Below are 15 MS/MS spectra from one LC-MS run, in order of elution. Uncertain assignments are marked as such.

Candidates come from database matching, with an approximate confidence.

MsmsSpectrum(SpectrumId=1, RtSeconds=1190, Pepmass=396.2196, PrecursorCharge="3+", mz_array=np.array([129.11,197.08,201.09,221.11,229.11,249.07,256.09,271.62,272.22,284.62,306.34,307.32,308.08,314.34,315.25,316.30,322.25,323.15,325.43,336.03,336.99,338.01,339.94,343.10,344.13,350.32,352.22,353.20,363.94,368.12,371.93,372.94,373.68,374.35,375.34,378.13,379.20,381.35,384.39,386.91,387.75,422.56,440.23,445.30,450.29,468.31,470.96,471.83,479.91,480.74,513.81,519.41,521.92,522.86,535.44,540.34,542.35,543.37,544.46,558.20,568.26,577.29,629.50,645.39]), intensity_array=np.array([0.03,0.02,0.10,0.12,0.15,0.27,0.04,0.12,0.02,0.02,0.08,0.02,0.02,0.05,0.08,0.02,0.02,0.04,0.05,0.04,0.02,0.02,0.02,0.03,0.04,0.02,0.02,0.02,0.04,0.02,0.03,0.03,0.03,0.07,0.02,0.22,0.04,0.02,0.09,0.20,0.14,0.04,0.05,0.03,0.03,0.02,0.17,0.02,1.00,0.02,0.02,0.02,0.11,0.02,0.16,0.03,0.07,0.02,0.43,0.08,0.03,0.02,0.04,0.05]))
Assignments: 479.91 = y9^2+ | 544.46 = y10^2+ | 470.96 = y9-H2O^2+ | 535.44 = y10-H2O^2+ | 229.11 = b2 | 271.62 = y5^2+ | 201.09 = a2 | 558.20 = b5 | 315.25 = y6^2+ or a3 | 542.35 = y5 | 374.35 = y3 | 645.39 = b6 | 323.15 = b6^2+ | 629.50 = y6 | 371.93 = b7^2+ | 445.30 = y4 | 540.34 = b5-H2O | 343.10 = b3 | 129.11 = y1-H2O | 375.34 = y3 M+1 | 543.37 = y5 M+1
Leading candidate: VENSKSPALNK
P(correct): 99%
Competing matches: none close
Mass error: +1.4 ppm
Matched intensity: 57%
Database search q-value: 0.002
Order taken from the database: S4-K5, L9-K11

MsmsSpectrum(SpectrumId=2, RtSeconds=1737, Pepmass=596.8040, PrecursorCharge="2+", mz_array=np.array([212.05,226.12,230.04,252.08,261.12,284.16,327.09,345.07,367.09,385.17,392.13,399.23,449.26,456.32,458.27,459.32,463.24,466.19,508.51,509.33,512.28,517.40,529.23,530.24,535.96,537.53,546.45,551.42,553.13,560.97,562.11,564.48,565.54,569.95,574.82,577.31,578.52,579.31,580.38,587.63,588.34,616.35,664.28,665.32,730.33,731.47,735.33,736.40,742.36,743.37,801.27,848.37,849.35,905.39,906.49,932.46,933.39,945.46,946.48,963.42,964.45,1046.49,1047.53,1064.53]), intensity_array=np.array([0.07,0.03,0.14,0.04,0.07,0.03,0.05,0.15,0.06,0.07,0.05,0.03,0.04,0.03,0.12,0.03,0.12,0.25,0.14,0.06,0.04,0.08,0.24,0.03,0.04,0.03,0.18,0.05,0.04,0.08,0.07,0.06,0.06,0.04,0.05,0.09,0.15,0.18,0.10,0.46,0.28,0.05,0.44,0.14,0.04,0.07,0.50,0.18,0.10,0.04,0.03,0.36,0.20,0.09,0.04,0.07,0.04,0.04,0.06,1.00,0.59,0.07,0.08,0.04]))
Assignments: 963.42 = y9 | 964.45 = y9 M+1 | 735.33 = y7 | 587.63 = precursor-H2O^2+ | 664.28 = y6 | 848.37 = y8 | 529.23 = b5 | 849.35 = y8 M+1 | 736.40 = y7 M+1 | 546.45 = y10^2+ | 345.07 = b3 | 230.04 = b2 | 665.32 = y6 M+1 | 463.24 = y4 | 458.27 = b4 | 577.31 = y5 | 932.46 = b9 | 261.12 = y2 | 1046.49 = b10 | 212.05 = b2-H2O | 946.48 = y9-NH3 | 327.09 = b3-H2O | 616.35 = b6 | 392.13 = y3 | 945.46 = y9-H2O | 933.39 = b9 M+1 | 512.28 = b5-NH3 | 730.33 = b7 | 801.27 = b8 | 530.24 = b5 M+1 | 459.32 = b4 M+1
Leading candidate: TKDLASNAMNK
P(correct): 99%
Competing matches: none close
Mass error: +1.4 ppm
Matched intensity: 69%
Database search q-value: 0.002
Order taken from the database: none

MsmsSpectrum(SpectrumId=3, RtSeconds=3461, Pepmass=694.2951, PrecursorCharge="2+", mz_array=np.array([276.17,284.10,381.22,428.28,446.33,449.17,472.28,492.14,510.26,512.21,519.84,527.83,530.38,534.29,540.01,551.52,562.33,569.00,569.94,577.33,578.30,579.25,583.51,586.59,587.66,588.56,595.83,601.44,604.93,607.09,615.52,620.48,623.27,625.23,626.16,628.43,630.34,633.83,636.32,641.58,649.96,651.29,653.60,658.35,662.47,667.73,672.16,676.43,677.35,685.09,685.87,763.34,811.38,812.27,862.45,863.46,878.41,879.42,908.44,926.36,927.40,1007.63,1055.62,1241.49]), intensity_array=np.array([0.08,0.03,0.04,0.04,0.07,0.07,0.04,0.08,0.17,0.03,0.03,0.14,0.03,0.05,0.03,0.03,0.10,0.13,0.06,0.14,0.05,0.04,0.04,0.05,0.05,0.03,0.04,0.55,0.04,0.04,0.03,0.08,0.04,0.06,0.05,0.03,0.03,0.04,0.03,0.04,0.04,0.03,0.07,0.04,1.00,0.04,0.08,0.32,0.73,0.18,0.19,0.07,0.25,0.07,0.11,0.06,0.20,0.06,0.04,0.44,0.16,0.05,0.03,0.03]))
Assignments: 601.44 = y9^2+ | 926.36 = y7 | 811.38 = y6 | 878.41 = b7 | 685.09 = precursor-H2O^2+ | 510.26 = y4 | 927.40 = y7 M+1 | 527.83 = y8^2+ | 577.33 = b5 | 812.27 = y6 M+1 | 763.34 = b6 | 625.23 = y5 | 879.42 = b7 M+1 | 578.30 = b5 M+1 | 381.22 = y3 | 908.44 = y7-H2O | 1241.49 = b10
Leading candidate: GEFKDWDEM[Oxidation]SK
P(correct): 99%
Competing matches: none close
Mass error: -0.4 ppm
Matched intensity: 37%
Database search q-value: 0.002
Order taken from the database: G1-E2, M9-S10

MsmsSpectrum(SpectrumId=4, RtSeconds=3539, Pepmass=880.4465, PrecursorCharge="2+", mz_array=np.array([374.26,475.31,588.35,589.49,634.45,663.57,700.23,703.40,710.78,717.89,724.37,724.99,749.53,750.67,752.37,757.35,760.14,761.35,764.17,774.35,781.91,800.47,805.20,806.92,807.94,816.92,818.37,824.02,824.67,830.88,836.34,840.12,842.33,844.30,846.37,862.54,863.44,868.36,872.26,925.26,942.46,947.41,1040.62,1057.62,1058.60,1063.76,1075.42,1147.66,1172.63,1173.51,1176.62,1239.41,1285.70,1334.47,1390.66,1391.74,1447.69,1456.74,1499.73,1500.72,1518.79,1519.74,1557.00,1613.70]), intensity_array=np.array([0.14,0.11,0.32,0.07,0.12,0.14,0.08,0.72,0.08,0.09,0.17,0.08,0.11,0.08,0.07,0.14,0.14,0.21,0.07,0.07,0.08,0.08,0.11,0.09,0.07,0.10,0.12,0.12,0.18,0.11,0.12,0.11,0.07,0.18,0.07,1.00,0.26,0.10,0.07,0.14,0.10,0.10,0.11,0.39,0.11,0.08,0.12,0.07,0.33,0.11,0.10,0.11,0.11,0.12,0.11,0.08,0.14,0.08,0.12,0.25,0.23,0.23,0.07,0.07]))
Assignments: 703.40 = y7 | 1057.62 = b11 | 1172.63 = b12 | 588.35 = y6 | 1500.72 = y16-H2O | 1518.79 = y16 | 1519.74 = y16 M+1 | 724.37 = y15^2+ | 760.14 = y16^2+ | 1447.69 = y15 | 374.26 = y4 | 1499.73 = b15 | 818.37 = y8 | 824.02 = y17^2+ | 1058.60 = b11 M+1 | 475.31 = y5 | 1285.70 = b13 | 1390.66 = y14 | 1173.51 = b12 M+1 | 942.46 = b10 | 947.41 = y9 | 800.47 = y8-H2O | 1391.74 = y14 M+1 | 1613.70 = b17 | 589.49 = y6 M+1
Leading candidate: IKAGGGTNNEDDLTLGGK
P(correct): 99%
Competing matches: none close
Mass error: +2.1 ppm
Matched intensity: 47%
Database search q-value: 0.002
Order taken from the database: G5-N9

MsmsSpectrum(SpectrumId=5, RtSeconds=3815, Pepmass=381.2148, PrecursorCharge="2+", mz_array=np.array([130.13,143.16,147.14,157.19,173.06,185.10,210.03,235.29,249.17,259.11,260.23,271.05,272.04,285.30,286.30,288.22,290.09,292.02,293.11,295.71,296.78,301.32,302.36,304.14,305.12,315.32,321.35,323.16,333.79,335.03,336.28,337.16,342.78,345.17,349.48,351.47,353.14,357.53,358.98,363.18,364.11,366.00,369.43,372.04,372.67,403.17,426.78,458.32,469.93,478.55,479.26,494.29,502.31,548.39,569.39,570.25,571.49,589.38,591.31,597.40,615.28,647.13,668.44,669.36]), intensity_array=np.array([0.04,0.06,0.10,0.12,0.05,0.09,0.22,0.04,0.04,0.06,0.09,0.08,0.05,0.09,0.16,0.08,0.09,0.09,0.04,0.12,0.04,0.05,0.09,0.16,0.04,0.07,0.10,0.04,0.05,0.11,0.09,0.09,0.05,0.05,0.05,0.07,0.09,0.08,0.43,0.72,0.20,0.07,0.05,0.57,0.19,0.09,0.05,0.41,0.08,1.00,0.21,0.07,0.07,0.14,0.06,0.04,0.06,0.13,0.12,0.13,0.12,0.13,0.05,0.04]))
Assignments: 372.04 = precursor-H2O^2+ | 458.32 = y4 | 304.14 = b3 | 589.38 = y5 | 597.40 = b6-H2O | 615.28 = b6 | 147.14 = y1 | 260.23 = y2 | 403.17 = b4 | 502.31 = b5 | 173.06 = b2 | 130.13 = y1-NH3
Leading candidate: DGMVVIK
P(correct): 70%
Competing matches: another sequence or form (30%)

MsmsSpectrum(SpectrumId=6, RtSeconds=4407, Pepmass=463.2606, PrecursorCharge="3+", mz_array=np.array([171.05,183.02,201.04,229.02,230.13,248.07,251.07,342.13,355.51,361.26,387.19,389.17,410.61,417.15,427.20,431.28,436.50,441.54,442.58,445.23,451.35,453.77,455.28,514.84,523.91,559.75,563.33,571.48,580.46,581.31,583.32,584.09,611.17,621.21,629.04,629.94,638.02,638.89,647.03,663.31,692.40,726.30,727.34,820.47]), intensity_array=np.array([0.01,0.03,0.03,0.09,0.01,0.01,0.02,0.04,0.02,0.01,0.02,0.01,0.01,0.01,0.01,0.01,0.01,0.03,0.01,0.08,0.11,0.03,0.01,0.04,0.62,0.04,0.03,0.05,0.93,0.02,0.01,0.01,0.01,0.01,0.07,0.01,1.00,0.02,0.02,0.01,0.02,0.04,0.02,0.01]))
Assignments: 638.02 = y11^2+ | 580.46 = y10^2+ | 523.91 = y9^2+ | 229.02 = b2 | 445.23 = y4-NH3 | 629.04 = y11-H2O^2+ | 342.13 = b3 | 201.04 = a2 | 563.33 = y5 | 692.40 = y6
Leading candidate: IDLPEKETTITK
P(correct): 99%
Competing matches: none close
Mass error: -0.5 ppm
Matched intensity: 80%
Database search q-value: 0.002
Order taken from the database: P4-K6, T8-K12

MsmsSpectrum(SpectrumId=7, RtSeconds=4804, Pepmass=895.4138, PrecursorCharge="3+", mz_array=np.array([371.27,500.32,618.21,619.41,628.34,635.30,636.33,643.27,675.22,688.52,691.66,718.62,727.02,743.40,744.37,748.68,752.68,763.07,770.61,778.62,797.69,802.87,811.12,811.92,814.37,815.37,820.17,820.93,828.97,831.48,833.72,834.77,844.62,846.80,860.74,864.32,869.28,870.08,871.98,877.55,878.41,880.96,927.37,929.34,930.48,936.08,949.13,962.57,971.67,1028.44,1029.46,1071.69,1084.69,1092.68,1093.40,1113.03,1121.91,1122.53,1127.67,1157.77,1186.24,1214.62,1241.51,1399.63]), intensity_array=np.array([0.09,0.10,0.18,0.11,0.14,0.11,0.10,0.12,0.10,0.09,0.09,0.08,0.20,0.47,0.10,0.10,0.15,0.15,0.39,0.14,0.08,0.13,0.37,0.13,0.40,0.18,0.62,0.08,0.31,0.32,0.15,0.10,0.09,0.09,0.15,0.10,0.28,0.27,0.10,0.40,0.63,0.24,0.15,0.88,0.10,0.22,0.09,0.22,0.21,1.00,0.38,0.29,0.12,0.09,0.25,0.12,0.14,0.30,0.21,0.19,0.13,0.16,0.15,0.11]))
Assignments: 1028.44 = y9 | 929.34 = y8 | 878.41 = b17^2+ | 743.40 = y6 | 814.37 = y7 | 1029.46 = y9 M+1 | 828.97 = b16^2+ | 1071.69 = y20^2+ | 1093.40 = b21^2+ | 880.96 = y17^2+ | 936.08 = b18^2+ | 962.57 = b19-H2O^2+ | 971.67 = b19^2+ | 1127.67 = y10 | 727.02 = b14-H2O^2+ | 1157.77 = b22^2+ | 815.37 = y7 M+1 | 1214.62 = y11 | 628.34 = y5 | 1121.91 = y21^2+ | 1186.24 = y22^2+ | 643.27 = y12^2+ | 1399.63 = b13 | 871.98 = y24^3+ or y17-H2O^2+ | 744.37 = y6 M+1 | 930.48 = y8 M+1 | 500.32 = y4 | 371.27 = y3
Leading candidate: ANQQTDEHPGSAYASVVDADQEPVR
P(correct): 99%
Competing matches: none close
Mass error: +3.2 ppm
Matched intensity: 55%
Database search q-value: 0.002
Order taken from the database: A1-Q3, D6-H8, P9-Y13, P23-R25

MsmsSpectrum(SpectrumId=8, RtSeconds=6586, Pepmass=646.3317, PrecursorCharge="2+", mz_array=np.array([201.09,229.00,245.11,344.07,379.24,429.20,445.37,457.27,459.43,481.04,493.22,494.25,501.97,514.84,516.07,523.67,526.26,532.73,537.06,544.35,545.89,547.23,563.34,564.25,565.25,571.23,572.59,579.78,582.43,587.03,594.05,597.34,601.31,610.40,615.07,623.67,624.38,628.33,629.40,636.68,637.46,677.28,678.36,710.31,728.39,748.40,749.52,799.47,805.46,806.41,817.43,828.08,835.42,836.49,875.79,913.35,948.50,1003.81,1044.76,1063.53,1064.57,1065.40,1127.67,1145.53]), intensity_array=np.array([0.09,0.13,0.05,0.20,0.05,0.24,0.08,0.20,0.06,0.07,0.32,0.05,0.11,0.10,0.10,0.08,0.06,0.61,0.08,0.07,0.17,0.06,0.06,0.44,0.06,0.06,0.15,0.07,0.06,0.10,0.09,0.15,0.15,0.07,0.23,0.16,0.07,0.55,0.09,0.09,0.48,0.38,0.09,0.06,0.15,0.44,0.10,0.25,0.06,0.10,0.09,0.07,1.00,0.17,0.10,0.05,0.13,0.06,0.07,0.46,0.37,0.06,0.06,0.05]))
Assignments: 835.42 = y8 | 532.73 = y10^2+ | 637.46 = precursor-H2O^2+ | 1063.53 = y10 | 748.40 = y7 | 564.25 = y5 | 677.28 = y6 | 1064.57 = y10 M+1 | 493.22 = y4 | 799.47 = b8 | 429.20 = a4 | 457.27 = b4 | 344.07 = b3 | 836.49 = y8 M+1 | 728.39 = b7 | 948.50 = y9 | 229.00 = b2 | 749.52 = y7 M+1 | 817.43 = y8-H2O | 201.09 = a2 | 678.36 = y6 M+1 | 544.35 = b5 | 710.31 = b7-H2O | 1127.67 = b11-H2O | 547.23 = y5-NH3 | 565.25 = y5 M+1 | 526.26 = b5-H2O | 494.25 = y4 M+1 | 1145.53 = b11 | 913.35 = b9 | 379.24 = y3
Leading candidate: VEDISALANMTK
P(correct): 99%
Competing matches: none close
Mass error: -0.1 ppm
Matched intensity: 66%
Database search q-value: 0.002
Order taken from the database: V1-E2, M10-T11

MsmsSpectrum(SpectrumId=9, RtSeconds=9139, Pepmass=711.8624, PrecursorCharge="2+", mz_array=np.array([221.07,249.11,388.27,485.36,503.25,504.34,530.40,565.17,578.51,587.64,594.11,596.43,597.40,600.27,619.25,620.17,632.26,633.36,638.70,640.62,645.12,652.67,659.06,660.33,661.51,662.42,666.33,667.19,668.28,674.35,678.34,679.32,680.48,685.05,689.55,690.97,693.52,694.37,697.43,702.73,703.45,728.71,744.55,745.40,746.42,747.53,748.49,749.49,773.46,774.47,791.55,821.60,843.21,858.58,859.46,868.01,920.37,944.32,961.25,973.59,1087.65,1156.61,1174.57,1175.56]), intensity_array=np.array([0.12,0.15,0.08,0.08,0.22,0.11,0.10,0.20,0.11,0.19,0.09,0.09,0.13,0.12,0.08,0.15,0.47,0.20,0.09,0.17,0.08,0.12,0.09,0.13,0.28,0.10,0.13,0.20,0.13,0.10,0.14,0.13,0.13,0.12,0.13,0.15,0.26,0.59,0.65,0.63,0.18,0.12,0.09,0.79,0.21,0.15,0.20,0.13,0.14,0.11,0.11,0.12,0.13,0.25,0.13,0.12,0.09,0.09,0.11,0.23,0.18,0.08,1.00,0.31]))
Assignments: 1174.57 = y10 | 745.40 = y6 | 702.73 = precursor-H2O^2+ | 632.26 = y5 | 1175.56 = y10 M+1 | 661.51 = y11^2+ | 858.58 = y7 | 973.59 = y8 | 503.25 = y4 | 746.42 = y6 M+1 | 633.36 = y5 M+1 | 565.17 = b5 | 1087.65 = y9 | 249.11 = b2 | 773.46 = b7-H2O | 678.34 = b6 | 660.33 = b6-H2O | 859.46 = y7 M+1 | 221.07 = a2 | 920.37 = b8 | 388.27 = y3 | 1156.61 = y10-H2O
Leading candidate: TFSNDIIEDLQK
P(correct): 99%
Competing matches: none close
Mass error: +4.5 ppm
Matched intensity: 49%
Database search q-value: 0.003
Order taken from the database: L10-K12

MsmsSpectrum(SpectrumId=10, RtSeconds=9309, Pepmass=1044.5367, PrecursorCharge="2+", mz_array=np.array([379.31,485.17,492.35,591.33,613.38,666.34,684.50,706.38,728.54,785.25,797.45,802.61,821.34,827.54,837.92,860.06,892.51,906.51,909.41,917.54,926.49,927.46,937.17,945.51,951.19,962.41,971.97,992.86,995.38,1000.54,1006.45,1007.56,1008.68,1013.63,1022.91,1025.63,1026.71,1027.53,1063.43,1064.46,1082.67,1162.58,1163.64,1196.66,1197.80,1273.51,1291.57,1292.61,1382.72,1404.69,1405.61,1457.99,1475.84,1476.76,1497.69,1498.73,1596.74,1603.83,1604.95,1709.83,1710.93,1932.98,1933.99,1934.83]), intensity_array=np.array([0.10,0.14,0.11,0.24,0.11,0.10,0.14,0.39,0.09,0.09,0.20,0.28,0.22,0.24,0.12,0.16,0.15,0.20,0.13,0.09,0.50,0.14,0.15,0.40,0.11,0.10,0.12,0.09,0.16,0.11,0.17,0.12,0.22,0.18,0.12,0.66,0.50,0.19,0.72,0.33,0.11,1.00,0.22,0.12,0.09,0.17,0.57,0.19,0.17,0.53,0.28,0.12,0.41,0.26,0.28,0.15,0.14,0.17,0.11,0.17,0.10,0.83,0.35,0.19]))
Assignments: 1162.58 = y11 | 1063.43 = y10 | 1025.63 = b10 | 1291.57 = y12 | 1404.69 = y13 | 926.49 = b9 | 1026.71 = b10 M+1 | 1475.84 = y14 | 945.51 = y18^2+ | 706.38 = y6 | 1064.46 = y10 M+1 | 1497.69 = b15 | 802.61 = y15^2+ | 1405.61 = y13 M+1 | 1476.76 = y14 M+1 | 591.33 = y5 | 821.34 = y7 | 1163.64 = y11 M+1 | 797.45 = b8 | 1292.61 = y12 M+1 | 1603.83 = y15 | 1382.72 = b14 | 1006.45 = y9 | 1709.83 = b17 | 860.06 = y16^2+ | 1498.73 = b15 M+1 | 892.51 = y8 | 927.46 = b9 M+1 | 485.17 = b5 | 684.50 = b7 | 1596.74 = b16 | 909.41 = b9-NH3 | 1196.66 = b12 | 1082.67 = b11 | 492.35 = y4 | 613.38 = b6 | 1604.95 = y15 M+1 | 379.31 = y3 | 1710.93 = b17 M+1 | 666.34 = b7-H2O | 1197.80 = b12 M+1
Leading candidate: VVGNDKALEVGNADDVLTMK
P(correct): 99%
Competing matches: none close
Mass error: +0.9 ppm
Matched intensity: 73%
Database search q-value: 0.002
Order taken from the database: G3-N4, T18-K20

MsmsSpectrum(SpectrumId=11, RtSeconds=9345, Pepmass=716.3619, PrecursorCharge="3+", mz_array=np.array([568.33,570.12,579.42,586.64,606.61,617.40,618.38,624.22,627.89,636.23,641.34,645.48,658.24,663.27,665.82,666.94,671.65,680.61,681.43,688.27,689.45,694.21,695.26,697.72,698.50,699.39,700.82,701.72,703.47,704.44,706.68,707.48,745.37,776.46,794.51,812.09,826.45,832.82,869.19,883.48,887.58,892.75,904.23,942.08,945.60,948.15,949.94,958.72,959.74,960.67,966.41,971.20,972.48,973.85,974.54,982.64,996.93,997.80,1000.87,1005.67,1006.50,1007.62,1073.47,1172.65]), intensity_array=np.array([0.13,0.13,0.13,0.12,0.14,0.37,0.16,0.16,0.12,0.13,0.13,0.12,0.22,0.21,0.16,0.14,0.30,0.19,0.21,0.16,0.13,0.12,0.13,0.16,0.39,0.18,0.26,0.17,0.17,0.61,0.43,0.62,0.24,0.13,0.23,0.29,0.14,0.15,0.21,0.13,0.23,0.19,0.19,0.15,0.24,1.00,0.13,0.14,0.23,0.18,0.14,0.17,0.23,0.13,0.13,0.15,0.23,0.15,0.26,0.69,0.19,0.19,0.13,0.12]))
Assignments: 948.15 = y18^2+ | 1005.67 = y19^2+ | 617.40 = y6 | 1000.87 = b19^2+ | 745.37 = y7 | 794.51 = b15^2+ | 972.48 = y9 | 869.19 = y16^2+ | 618.38 = y6 M+1 | 645.48 = b12^2+ | 1172.65 = y11
Leading candidate: HDSASNISYSLNIKGLGNEK
P(correct): 99%
Competing matches: none close
Mass error: -0.7 ppm
Matched intensity: 26%
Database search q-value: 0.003
Order taken from the database: S3-A4, S5-Y9, S10-L11, L16-E19

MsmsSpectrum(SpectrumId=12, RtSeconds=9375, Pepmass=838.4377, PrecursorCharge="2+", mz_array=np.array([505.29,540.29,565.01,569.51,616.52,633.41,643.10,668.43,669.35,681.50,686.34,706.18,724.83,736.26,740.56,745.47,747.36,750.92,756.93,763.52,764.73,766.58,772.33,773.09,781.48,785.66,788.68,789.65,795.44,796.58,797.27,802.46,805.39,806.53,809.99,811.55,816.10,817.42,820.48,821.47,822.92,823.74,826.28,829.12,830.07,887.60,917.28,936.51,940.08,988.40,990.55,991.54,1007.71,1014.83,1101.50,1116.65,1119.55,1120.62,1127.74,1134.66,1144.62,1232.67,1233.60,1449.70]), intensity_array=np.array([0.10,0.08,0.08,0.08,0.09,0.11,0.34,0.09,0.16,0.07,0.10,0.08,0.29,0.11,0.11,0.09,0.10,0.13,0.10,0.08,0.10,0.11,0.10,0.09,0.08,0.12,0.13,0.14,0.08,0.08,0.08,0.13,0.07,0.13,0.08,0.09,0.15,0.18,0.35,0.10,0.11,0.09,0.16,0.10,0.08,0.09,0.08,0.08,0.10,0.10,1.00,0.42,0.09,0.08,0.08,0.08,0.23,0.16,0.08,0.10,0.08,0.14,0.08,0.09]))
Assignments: 990.55 = y8 | 991.54 = y8 M+1 | 724.83 = y12^2+ | 1119.55 = y9 | 669.35 = b6-NH3 | 1120.62 = y9 M+1 | 1232.67 = y10 | 633.41 = y5 | 686.34 = b6 | 505.29 = y4 | 781.48 = y13^2+ | 540.29 = b5-NH3 | 1233.60 = y10 M+1 | 1101.50 = y9-H2O | 681.50 = y11^2+
Leading candidate: NLSELEPFIQSKDR
P(correct): 99%
Competing matches: none close
Mass error: +1.9 ppm
Matched intensity: 37%
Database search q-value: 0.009
Order taken from the database: P7-I9, S11-R14

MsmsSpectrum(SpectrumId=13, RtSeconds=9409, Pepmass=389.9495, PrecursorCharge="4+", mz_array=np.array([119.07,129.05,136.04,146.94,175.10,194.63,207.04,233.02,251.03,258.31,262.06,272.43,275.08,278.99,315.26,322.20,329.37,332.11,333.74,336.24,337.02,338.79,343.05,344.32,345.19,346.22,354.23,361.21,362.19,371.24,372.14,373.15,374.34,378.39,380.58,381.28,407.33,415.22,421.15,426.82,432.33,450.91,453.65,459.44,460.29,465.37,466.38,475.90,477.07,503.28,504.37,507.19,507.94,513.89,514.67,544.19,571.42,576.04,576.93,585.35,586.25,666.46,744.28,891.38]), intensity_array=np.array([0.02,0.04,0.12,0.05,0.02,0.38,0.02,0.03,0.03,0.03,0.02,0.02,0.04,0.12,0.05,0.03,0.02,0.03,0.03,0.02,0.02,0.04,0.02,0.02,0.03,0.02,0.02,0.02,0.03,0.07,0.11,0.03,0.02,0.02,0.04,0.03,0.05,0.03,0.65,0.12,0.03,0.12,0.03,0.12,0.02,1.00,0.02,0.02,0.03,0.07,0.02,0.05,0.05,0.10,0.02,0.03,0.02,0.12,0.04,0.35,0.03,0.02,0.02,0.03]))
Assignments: 465.37 = y11^3+ | 421.15 = y10-H2O^3+ or y10-NH3^3+ | 194.63 = y3^2+ | 585.35 = b9^2+ | 459.44 = y11-H2O^3+ or y11-NH3^3+ | 576.04 = y9^2+ or b9-H2O^2+ | 278.99 = b2 | 426.82 = y10^3+ | 450.91 = y7^2+ | 136.04 = immonium Y | 503.28 = y4 | 407.33 = y6^2+ | 507.19 = y8^2+ | 146.94 = y1 | 129.05 = y1-H2O | 275.08 = y2 | 251.03 = a2 | 544.19 = b4 | 891.38 = b7 | 744.28 = b6 | 504.37 = y4 M+1
Leading candidate: YDQHLSFYDLKK
P(correct): 99%
Competing matches: none close
Mass error: +1.2 ppm
Matched intensity: 73%
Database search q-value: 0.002
Order taken from the database: Q3-H4

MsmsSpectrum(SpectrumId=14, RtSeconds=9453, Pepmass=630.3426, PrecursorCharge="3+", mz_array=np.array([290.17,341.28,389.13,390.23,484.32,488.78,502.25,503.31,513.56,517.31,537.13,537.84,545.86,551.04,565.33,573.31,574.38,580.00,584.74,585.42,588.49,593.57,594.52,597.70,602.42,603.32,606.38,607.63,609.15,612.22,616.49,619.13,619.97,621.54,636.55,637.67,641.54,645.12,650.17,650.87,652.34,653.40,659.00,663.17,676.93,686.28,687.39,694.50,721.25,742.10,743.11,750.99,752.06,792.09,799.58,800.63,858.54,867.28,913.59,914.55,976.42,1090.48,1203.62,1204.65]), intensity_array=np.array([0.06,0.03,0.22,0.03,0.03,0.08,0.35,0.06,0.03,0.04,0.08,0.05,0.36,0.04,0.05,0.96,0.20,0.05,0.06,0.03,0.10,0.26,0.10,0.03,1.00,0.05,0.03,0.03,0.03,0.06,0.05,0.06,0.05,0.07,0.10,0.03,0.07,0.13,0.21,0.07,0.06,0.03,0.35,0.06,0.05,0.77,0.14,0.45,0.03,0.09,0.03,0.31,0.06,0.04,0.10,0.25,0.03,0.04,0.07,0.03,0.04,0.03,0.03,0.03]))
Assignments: 602.42 = b11^2+ | 573.31 = y5 | 686.28 = y6 | 694.50 = b13^2+ | 545.86 = b10^2+ | 659.00 = b12^2+ | 502.25 = y4 | 750.99 = b14^2+ | 800.63 = b15^2+ | 389.13 = y3 | 650.17 = b12-H2O^2+ or b12-NH3^2+ | 574.38 = y5 M+1 | 687.39 = y6 M+1 | 799.58 = y7 | 742.10 = b14-H2O^2+ | 488.78 = b9^2+ | 913.59 = y8 | 652.34 = b6 | 290.17 = y2 | 503.31 = y4 M+1 | 565.33 = b5 | 976.42 = b9 | 914.55 = y8 M+1 | 1090.48 = b10 | 1203.62 = b11 | 390.23 = y3 M+1 | 484.32 = y4-H2O | 653.40 = b6 M+1 | 1204.65 = b11 M+1
Leading candidate: TGYKDSPNLNLIALVDR
P(correct): 99%
Competing matches: none close
Mass error: +0.3 ppm
Matched intensity: 76%
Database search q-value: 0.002
Order taken from the database: T1-D5, P7-L9, D16-R17

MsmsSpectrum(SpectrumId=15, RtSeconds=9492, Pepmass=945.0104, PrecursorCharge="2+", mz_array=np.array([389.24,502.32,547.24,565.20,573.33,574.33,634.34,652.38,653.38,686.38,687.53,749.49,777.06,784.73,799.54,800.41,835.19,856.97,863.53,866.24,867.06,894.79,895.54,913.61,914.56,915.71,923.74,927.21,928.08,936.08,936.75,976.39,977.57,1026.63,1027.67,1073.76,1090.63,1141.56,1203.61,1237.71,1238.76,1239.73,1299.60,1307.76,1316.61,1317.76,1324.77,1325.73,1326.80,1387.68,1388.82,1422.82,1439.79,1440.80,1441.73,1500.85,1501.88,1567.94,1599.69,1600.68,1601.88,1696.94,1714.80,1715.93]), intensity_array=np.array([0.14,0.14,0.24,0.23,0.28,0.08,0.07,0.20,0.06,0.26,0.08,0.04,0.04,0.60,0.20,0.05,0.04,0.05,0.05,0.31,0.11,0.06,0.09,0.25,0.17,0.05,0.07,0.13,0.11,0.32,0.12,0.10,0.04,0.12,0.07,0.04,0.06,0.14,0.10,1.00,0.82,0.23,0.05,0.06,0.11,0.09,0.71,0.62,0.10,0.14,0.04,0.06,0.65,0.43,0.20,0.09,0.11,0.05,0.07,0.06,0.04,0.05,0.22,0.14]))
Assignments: 1237.71 = y11 | 1238.76 = y11 M+1 | 1324.77 = y12 | 1439.79 = y13 | 1325.73 = y12 M+1 | 784.73 = y14^2+ | 1440.80 = y13 M+1 | 936.08 = precursor-H2O^2+ | 866.24 = y15^2+ | 573.33 = y5 | 686.38 = y6 | 913.61 = y8 | 547.24 = b5-H2O | 565.20 = b5 | 1714.80 = b16 | 799.54 = y7 | 652.38 = b6 | 914.56 = y8 M+1 | 389.24 = y3 | 1715.93 = b16 M+1 | 1387.68 = b13 | 502.32 = y4 | 1026.63 = y9 | 1316.61 = b12 | 1203.61 = b11 | 976.39 = b9 | 1317.76 = b12 M+1 | 895.54 = y8-H2O | 1500.85 = b14 | 574.33 = y5 M+1 | 687.53 = y6 M+1 | 634.34 = b6-H2O | 1027.67 = y9 M+1 | 894.79 = y16^2+ | 653.38 = b6 M+1 | 1422.82 = y13-NH3 | 1090.63 = b10 | 1307.76 = y12-NH3 | 1696.94 = b16-H2O | 1299.60 = b12-NH3 | 856.97 = y15-H2O^2+ | 800.41 = y7 M+1 | 863.53 = b8 | 1567.94 = y14 | 1388.82 = b13 M+1 | 749.49 = b7 | 977.57 = b9 M+1
Leading candidate: TGYKDSPNLNLIALVDR
P(correct): 99%
Competing matches: none close
Mass error: +0.4 ppm
Matched intensity: 86%
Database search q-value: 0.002
Order taken from the database: V15-D16

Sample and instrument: Digested with trypsin. Fragment ions were generated by CID. Low-resolution MS/MS; allow 0.5 m/z on fragment masses.